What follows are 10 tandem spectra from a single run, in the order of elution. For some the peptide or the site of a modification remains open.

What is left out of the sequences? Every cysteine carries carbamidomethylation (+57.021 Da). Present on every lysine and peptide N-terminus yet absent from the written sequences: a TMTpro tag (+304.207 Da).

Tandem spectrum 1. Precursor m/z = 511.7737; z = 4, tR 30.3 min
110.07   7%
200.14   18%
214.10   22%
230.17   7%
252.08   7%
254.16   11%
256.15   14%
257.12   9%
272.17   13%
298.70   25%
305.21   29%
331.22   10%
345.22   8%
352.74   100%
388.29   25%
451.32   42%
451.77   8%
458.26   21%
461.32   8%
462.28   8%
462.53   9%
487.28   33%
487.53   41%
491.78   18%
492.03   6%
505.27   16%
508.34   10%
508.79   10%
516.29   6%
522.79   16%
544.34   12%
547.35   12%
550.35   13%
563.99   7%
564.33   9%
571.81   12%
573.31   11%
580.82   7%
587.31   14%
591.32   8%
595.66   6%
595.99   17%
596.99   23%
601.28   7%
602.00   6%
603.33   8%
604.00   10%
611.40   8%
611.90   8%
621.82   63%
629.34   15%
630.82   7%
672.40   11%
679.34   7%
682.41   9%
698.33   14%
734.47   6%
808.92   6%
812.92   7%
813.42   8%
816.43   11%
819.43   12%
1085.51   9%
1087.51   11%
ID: unidentified
Measured neutral mass: 2043.066 Da

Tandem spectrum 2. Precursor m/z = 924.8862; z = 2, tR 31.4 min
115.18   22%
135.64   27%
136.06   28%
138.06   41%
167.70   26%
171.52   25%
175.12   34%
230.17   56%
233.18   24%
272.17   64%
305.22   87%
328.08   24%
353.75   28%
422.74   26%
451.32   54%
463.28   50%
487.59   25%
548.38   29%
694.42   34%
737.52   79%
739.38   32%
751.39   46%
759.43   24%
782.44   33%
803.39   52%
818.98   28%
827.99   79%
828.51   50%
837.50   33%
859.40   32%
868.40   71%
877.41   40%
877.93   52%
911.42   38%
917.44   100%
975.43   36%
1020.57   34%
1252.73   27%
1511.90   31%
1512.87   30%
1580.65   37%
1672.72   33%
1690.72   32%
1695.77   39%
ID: no reliable match
Measured neutral mass: 1847.758 Da

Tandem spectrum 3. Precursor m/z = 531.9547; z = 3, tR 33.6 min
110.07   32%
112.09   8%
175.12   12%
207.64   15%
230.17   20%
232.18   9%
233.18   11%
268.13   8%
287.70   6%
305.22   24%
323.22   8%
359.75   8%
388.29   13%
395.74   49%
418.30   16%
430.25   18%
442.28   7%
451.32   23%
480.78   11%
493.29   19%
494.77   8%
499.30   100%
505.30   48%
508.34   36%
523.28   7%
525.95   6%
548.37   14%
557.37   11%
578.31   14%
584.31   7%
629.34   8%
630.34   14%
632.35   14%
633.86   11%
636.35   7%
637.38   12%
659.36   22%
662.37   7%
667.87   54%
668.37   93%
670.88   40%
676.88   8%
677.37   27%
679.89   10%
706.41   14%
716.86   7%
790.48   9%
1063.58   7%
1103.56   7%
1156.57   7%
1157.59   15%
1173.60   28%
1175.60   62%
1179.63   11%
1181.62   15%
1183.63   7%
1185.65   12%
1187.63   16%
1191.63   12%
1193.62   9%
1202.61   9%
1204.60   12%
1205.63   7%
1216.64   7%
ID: IRTDS(ph)EGK [very likely, 95%]
Bonds covered: 6 of 7; Measured neutral mass: 1592.842 Da
Peak labels:
110.07   32% = ?
112.09   8% = immonium R-17
175.12   12% = ?
207.64   15% = ?
230.17   20% = ?
232.18   9% = ?
233.18   11% = ?
268.13   8% = ?
287.70   6% = b2(2+)
305.22   24% = tag ion
323.22   8% = ?
359.75   8% = ?
388.29   13% = ?
395.74   49% = b4(2+)
418.30   16% = b1
430.25   18% = b5-98(2+)
442.28   7% = ?
451.32   23% = y1
480.78   11% = ?
493.29   19% = ?
494.77   8% = b6-98(2+)
499.30   100% = precursor-98(3+)
505.30   48% = ?
508.34   36% = y2
523.28   7% = b7-98(2+)
525.95   6% = precursor-18(3+)
548.37   14% = ?
557.37   11% = b2-17
578.31   14% = ?
584.31   7% = ?
629.34   8% = ?
630.34   14% = ?
632.35   14% = ?
633.86   11% = ?
636.35   7% = ?
637.38   12% = y3
659.36   22% = ?
662.37   7% = ?
667.87   54% = ?
668.37   93% = ?
670.88   40% = ?
676.88   8% = ?
677.37   27% = ?
679.89   10% = ?
706.41   14% = y4-98
716.86   7% = ?
790.48   9% = b4
1063.58   7% = ?
1103.56   7% = ?
1156.57   7% = ?
1157.59   15% = ?
1173.60   28% = ?
1175.60   62% = ?
1179.63   11% = ?
1181.62   15% = ?
1183.63   7% = ?
1185.65   12% = ?
1187.63   16% = ?
1191.63   12% = ?
1193.62   9% = ?
1202.61   9% = ?
1204.60   12% = ?
1205.63   7% = ?
1216.64   7% = ?

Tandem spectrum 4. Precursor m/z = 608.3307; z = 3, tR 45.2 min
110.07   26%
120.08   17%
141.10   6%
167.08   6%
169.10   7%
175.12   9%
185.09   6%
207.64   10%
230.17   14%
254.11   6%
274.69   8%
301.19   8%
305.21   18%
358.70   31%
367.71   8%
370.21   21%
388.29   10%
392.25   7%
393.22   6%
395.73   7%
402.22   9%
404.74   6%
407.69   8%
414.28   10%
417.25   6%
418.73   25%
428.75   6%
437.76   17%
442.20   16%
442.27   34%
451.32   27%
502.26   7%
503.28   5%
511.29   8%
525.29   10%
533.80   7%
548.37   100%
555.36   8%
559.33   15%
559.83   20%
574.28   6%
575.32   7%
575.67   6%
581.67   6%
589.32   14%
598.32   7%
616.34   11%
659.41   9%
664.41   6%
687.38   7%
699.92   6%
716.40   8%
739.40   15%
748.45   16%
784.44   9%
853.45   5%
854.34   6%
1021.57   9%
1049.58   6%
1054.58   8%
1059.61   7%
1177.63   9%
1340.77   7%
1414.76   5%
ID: RAS(ph)DSVFQPK [likely, 75%]
Measured neutral mass: 1821.970 Da
Peak labels:
110.07   26% = ?
120.08   17% = immonium F
141.10   6% = ?
167.08   6% = ?
169.10   7% = ?
175.12   9% = ?
185.09   6% = ?
207.64   10% = ?
230.17   14% = ?
254.11   6% = ?
274.69   8% = y2(2+)
301.19   8% = b3-98(2+)
305.21   18% = tag ion
358.70   31% = b4-98(2+)
367.71   8% = ?
370.21   21% = ?
388.29   10% = ?
392.25   7% = ?
393.22   6% = ?
395.73   7% = ?
402.22   9% = b5-98(2+)
404.74   6% = ?
407.69   8% = b4(2+)
414.28   10% = ?
417.25   6% = ?
418.73   25% = ?
428.75   6% = ?
437.76   17% = ?
442.20   16% = b5-18(2+)
442.27   34% = ?
451.32   27% = y1
502.26   7% = ?
503.28   5% = ?
511.29   8% = ?
525.29   10% = b7-98(2+)
533.80   7% = ?
548.37   100% = y2
555.36   8% = ?
559.33   15% = ?
559.83   20% = ?
574.28   6% = b7(2+)
575.32   7% = ?
575.67   6% = precursor-98(3+)
581.67   6% = ?
589.32   14% = b8-98(2+)
598.32   7% = ?
616.34   11% = ?
659.41   9% = y3-17
664.41   6% = ?
687.38   7% = ?
699.92   6% = ?
716.40   8% = b4-98
739.40   15% = ?
748.45   16% = ?
784.44   9% = ?
853.45   5% = ?
854.34   6% = ?
1021.57   9% = ?
1049.58   6% = b7-98
1054.58   8% = ?
1059.61   7% = ?
1177.63   9% = b8-98
1340.77   7% = ?
1414.76   5% = ?

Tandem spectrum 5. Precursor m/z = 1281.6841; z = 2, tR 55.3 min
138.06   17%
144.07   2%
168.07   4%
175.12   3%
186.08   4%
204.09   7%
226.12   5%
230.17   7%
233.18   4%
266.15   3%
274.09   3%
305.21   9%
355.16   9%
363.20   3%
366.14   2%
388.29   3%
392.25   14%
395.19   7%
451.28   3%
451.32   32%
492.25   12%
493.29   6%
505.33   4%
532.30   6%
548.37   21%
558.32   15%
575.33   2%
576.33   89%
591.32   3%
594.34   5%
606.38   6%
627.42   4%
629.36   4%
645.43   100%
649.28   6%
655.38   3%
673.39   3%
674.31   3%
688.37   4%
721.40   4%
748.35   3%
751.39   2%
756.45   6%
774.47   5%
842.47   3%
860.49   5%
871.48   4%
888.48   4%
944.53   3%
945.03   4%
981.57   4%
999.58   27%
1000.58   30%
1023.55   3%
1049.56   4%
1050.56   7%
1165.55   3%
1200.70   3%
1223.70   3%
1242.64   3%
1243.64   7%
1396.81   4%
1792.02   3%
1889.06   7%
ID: not identified
Measured neutral mass: 2561.354 Da

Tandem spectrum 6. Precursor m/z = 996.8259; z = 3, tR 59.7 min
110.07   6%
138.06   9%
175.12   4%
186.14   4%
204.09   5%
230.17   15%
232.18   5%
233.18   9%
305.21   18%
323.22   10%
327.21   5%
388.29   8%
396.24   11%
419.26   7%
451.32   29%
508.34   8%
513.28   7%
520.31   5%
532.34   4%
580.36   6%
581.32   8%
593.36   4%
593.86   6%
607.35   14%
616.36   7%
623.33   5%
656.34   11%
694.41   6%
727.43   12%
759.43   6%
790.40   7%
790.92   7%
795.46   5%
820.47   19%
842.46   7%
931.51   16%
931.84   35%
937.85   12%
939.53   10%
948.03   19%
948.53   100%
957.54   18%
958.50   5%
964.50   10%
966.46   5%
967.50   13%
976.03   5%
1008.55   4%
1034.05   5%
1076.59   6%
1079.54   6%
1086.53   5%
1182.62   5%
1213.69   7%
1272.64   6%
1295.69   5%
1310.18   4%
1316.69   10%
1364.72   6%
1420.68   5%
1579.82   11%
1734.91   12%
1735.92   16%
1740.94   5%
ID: unassigned
Measured neutral mass: 2987.456 Da

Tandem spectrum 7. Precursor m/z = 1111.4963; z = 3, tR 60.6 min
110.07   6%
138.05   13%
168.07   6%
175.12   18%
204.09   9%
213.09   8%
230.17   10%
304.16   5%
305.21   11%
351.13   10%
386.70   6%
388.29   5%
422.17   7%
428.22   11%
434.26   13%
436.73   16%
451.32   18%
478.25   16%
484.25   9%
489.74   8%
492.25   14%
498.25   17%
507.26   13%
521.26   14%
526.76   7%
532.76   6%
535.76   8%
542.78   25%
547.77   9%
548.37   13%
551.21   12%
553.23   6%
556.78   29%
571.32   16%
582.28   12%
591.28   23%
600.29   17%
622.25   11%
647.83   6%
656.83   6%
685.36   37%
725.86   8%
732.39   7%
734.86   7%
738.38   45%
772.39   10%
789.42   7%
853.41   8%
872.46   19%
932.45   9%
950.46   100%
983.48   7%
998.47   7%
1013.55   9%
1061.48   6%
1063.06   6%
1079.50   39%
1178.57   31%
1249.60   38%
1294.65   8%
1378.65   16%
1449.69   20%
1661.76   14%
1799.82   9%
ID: not identified
Measured neutral mass: 3331.467 Da

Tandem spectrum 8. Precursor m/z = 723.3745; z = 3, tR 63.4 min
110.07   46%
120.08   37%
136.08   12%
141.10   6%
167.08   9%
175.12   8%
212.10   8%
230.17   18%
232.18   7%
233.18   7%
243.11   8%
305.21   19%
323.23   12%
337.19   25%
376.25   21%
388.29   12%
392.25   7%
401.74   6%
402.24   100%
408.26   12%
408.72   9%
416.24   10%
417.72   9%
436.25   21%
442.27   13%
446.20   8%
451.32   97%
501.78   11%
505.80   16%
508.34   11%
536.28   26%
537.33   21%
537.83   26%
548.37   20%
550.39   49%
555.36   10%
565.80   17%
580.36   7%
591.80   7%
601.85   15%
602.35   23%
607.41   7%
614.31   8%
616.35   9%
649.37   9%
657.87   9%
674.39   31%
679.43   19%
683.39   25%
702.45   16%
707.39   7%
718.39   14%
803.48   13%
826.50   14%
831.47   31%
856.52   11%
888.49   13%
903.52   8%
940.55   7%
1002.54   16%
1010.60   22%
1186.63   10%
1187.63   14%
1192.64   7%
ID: ACIS(ph)IGNQNFEVK [near certain, 99%]
Bonds covered: 8 of 12; Measured neutral mass: 2167.102 Da
Peak labels:
110.07   46% = ?
120.08   37% = immonium F
136.08   12% = ?
141.10   6% = ?
167.08   9% = ?
175.12   8% = ?
212.10   8% = ?
230.17   18% = ?
232.18   7% = ?
233.18   7% = ?
243.11   8% = ?
305.21   19% = tag ion
323.23   12% = ?
337.19   25% = ?
376.25   21% = b1
388.29   12% = ?
392.25   7% = ?
401.74   6% = ?
402.24   100% = ?
408.26   12% = ?
408.72   9% = ?
416.24   10% = ?
417.72   9% = ?
436.25   21% = ?
442.27   13% = ?
446.20   8% = ?
451.32   97% = y1
501.78   11% = ?
505.80   16% = ?
508.34   11% = ?
536.28   26% = b2
537.33   21% = ?
537.83   26% = ?
548.37   20% = ?
550.39   49% = y2
555.36   10% = ?
565.80   17% = ?
580.36   7% = ?
591.80   7% = ?
601.85   15% = ?
602.35   23% = ?
607.41   7% = ?
614.31   8% = ?
616.35   9% = ?
649.37   9% = b3
657.87   9% = ?
674.39   31% = ?
679.43   19% = y3
683.39   25% = ?
702.45   16% = ?
707.39   7% = ?
718.39   14% = b4-98
803.48   13% = ?
826.50   14% = y4
831.47   31% = b5-98
856.52   11% = ?
888.49   13% = b6-98
903.52   8% = ?
940.55   7% = y5
1002.54   16% = b7-98
1010.60   22% = ?
1186.63   10% = ?
1187.63   14% = ?
1192.64   7% = ?

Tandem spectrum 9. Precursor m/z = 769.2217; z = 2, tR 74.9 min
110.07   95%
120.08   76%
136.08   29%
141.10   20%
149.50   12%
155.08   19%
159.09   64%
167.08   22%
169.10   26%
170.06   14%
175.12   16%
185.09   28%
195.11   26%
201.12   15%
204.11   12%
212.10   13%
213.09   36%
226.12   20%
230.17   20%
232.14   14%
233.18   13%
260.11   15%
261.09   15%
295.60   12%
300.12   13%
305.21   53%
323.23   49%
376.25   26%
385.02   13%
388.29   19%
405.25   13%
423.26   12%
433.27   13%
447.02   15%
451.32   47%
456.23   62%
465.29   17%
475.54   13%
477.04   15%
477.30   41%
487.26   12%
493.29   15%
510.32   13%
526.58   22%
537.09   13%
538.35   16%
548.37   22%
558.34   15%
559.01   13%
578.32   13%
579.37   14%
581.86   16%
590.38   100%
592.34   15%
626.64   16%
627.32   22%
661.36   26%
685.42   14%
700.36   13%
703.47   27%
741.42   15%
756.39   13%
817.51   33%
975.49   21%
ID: no confident match
Measured neutral mass: 1536.429 Da

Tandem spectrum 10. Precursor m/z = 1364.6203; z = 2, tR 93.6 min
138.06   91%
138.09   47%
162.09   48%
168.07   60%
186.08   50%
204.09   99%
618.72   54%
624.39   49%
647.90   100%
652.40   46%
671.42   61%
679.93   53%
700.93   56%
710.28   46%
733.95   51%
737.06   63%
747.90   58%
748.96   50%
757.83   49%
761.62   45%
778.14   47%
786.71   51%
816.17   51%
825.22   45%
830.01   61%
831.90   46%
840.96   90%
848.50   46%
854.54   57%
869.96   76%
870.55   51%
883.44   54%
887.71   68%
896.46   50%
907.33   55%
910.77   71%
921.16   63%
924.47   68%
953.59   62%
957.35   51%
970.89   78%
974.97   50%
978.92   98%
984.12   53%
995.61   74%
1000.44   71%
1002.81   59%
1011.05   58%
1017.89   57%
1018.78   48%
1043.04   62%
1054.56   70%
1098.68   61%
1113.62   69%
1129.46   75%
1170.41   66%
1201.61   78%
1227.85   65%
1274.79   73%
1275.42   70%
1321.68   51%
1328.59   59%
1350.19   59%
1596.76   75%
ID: unknown
Measured neutral mass: 2727.226 Da

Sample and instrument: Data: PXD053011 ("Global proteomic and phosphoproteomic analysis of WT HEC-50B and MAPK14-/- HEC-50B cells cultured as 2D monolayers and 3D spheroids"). Taxon: Homo sapiens. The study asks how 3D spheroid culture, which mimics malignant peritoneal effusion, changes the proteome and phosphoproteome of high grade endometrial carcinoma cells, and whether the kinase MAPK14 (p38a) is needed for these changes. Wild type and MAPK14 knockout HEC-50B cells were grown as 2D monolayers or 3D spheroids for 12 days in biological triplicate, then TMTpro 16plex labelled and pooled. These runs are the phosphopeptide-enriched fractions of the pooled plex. Cleavage enzyme: trypsin. Instrument: Orbitrap Exploris 480 (fragmentation by HCD).